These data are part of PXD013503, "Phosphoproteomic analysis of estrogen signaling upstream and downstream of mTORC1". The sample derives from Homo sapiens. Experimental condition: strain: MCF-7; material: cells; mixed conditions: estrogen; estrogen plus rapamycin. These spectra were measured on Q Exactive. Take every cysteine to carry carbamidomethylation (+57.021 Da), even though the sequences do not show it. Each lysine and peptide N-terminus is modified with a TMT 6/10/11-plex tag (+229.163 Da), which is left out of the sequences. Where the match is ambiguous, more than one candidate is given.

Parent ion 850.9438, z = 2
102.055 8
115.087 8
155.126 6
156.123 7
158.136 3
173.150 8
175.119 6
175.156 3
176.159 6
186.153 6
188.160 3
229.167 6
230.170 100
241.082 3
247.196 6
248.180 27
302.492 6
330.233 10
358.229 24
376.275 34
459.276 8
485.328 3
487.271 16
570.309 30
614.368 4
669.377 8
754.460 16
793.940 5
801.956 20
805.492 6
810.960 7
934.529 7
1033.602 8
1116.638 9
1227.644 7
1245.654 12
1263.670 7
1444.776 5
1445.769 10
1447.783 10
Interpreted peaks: 376.275: y1+ +K | 805.492: y4+ +CLR | 934.529: y5+ +E | 1033.602: y6+ +V | 358.229: b1+ +Q | 487.271: b2+ +E | 1116.638: y7-H3PO4+ | 570.309: b3-H3PO4+ | 669.377: b4-H3PO4+ | 1227.644: b8-H3PO4+ | 330.233: a1+ | 459.276: a2+ | 801.956: precursor-H3PO4++ | 102.055: immonium E | 230.170: intact tag
Candidates:
1. QET[Phospho]VECLRK [99%]
PTMs: phosphorylation on T3 | Elemental formula: C63[13C]8H124N17[15N]2O24PS | Share of listed intensity explained: 61% | Bond coverage: 6 of 8 | From protein: Calcium/calmodulin-dependent protein kinase type II subunit gamma (CAMK2G, Q13555) | Position in protein: 285-293 | Measured neutral mass: 1699.873 Da | Residues whose order the peaks leave open: C6-R8